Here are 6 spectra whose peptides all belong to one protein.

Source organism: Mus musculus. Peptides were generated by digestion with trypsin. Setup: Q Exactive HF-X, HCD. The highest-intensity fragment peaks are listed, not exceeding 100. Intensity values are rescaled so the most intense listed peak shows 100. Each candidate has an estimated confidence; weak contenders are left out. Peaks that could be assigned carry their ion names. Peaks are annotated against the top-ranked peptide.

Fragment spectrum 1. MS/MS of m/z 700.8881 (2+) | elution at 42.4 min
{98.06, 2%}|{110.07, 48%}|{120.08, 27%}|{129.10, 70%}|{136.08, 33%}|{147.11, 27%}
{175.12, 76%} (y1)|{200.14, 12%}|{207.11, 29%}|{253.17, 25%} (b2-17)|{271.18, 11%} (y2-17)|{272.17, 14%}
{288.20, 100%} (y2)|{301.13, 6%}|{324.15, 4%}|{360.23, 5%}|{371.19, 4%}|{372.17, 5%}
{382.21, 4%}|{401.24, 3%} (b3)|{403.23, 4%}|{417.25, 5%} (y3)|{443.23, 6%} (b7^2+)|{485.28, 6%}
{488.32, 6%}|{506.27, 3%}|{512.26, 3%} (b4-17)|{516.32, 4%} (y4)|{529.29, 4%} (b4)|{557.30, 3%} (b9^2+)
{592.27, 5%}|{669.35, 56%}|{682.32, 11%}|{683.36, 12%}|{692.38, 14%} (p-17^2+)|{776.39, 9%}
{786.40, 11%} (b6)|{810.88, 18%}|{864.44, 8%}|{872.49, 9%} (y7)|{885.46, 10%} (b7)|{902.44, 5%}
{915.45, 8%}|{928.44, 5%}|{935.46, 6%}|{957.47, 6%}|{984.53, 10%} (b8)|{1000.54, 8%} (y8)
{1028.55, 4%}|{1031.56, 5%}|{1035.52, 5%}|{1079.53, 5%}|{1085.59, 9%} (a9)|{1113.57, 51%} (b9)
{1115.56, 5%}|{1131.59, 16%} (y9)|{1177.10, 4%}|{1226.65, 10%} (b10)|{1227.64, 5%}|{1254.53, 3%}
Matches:
#1 LRMQQEVVELR (prob. 0.99)

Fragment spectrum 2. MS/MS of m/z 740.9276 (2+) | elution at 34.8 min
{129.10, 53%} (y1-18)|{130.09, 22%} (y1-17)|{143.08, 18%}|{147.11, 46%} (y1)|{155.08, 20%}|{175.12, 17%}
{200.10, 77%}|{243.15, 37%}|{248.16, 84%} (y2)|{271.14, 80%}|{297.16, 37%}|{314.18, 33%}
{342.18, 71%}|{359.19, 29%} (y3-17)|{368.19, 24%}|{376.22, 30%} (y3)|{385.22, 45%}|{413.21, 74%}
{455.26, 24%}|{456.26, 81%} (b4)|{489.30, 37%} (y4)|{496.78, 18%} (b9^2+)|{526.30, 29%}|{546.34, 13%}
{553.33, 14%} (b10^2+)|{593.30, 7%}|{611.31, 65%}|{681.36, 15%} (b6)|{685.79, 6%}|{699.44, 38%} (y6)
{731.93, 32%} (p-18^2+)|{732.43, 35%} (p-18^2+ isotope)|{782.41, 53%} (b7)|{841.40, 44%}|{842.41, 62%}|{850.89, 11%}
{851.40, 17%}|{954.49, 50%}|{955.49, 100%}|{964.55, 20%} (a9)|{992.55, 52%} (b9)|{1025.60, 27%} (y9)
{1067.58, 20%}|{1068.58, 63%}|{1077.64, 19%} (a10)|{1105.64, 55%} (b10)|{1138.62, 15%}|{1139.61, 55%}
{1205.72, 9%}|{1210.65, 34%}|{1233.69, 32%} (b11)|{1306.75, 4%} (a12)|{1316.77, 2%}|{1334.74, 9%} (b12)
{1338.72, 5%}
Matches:
#1 IARDPQTPILQTK (prob. 0.99)
Looks chimeric with: AAGAAAIITEPEHTK [z=2] - b2 143.08, b3 200.10, b4 271.14, b5 342.18, y3 385.22, b6 413.21, b7 526.30, y5 611.31, y7 841.40, y8 954.49, y9 1067.58, y10 1138.62

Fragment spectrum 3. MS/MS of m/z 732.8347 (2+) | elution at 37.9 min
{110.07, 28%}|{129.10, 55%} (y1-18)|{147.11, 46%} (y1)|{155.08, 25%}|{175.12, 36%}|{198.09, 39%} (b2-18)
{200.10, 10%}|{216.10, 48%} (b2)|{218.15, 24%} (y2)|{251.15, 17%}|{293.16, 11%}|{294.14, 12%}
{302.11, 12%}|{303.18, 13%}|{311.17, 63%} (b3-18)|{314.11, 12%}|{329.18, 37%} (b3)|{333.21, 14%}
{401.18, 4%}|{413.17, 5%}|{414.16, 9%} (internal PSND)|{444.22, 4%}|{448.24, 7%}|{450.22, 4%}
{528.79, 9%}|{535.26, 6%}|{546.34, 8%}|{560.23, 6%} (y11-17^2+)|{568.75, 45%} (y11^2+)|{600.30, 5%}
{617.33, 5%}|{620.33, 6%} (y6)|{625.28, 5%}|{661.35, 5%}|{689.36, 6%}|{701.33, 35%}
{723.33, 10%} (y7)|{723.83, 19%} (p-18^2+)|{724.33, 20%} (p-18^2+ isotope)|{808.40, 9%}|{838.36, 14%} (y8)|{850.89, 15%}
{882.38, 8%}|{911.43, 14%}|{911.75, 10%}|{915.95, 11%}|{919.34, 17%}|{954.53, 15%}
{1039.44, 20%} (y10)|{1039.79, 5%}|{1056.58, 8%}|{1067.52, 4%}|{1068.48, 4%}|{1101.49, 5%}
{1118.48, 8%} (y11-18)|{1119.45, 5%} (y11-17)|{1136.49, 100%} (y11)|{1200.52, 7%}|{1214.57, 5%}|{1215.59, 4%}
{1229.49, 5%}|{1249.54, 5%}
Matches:
#1 QSIPSNDCSSLDAK (prob. 0.99)

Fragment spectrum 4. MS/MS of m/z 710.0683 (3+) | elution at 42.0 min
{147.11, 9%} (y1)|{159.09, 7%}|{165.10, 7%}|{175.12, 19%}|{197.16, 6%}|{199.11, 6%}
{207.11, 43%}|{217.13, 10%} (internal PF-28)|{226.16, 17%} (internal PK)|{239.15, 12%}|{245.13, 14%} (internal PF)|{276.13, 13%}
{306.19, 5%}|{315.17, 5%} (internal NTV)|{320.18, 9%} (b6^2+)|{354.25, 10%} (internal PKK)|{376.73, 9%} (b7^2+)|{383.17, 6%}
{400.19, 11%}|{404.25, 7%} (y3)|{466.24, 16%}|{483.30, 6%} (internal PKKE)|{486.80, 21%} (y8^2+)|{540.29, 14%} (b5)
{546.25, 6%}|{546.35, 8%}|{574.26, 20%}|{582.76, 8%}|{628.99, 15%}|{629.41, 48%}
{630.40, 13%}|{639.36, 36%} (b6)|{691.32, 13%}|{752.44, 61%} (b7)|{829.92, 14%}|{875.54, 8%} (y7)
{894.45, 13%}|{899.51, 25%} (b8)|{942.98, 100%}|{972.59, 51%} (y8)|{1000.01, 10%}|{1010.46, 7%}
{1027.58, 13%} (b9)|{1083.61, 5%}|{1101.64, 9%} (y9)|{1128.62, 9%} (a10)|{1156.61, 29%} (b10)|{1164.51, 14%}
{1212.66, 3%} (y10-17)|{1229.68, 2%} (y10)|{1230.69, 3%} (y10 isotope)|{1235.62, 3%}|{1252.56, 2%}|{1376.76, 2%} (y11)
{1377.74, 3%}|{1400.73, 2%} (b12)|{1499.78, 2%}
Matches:
#1 ARPNTVIFQEPFVPKKEK (prob. 0.99)

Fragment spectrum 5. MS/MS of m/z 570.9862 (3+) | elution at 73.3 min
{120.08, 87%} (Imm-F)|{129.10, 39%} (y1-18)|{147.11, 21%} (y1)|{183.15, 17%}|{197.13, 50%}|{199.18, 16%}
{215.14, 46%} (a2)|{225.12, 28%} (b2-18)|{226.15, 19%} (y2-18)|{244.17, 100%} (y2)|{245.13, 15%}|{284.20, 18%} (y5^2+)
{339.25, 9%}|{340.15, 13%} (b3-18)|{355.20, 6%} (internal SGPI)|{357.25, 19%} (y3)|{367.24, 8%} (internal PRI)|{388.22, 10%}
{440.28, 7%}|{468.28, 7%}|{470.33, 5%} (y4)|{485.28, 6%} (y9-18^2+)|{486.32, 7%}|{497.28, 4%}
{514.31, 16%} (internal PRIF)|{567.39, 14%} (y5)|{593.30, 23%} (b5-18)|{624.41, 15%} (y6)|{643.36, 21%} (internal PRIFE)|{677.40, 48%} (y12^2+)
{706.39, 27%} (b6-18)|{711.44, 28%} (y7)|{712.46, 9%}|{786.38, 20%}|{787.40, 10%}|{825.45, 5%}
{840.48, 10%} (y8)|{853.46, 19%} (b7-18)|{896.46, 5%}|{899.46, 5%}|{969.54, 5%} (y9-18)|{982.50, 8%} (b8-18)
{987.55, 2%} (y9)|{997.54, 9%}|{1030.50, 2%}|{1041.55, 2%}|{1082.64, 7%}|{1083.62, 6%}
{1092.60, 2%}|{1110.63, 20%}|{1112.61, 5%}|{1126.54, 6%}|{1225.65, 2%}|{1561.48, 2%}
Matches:
#1 ELDPRIFESGPILPK (prob. 0.99)

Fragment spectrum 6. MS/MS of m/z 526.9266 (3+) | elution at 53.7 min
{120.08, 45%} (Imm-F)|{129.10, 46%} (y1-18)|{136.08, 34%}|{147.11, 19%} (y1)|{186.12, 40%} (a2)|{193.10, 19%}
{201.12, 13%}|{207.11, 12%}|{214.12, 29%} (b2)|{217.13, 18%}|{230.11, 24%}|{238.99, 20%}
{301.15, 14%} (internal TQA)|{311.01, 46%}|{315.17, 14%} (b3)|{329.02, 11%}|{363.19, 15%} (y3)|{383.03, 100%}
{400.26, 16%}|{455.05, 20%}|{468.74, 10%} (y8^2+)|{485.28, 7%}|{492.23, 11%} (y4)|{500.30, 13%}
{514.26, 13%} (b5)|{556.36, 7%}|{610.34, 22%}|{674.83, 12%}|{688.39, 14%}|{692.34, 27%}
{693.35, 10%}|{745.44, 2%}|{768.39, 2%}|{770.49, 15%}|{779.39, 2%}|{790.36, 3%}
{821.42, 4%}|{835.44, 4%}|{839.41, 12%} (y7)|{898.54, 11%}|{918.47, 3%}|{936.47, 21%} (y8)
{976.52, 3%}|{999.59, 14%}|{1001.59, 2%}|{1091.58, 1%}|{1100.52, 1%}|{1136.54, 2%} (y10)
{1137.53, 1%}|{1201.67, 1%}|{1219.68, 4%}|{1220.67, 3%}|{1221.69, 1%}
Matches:
#1 NVTQAEPFSLETDK (prob. 0.99)
Looks chimeric with: VNNSSLIGVGYTQTLRPGVK [z=4] - y4 400.26, y5 556.36, y7 770.49, y8 898.54, y9 999.59, y11 1219.68

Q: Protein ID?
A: Targeting protein for Xklp2 (Tpx2, A2APB8).

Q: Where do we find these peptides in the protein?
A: QSIPSNDCSSLDAK (93-106), LRMQQEVVELR (221-231), IARDPQTPILQTK (363-375), ELDPRIFESGPILPK (406-420), NVTQAEPFSLETDK (585-598), ARPNTVIFQEPFVPKKEK (626-643).

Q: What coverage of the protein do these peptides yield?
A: The peptides include 85 of the 745 residues of the protein (11%).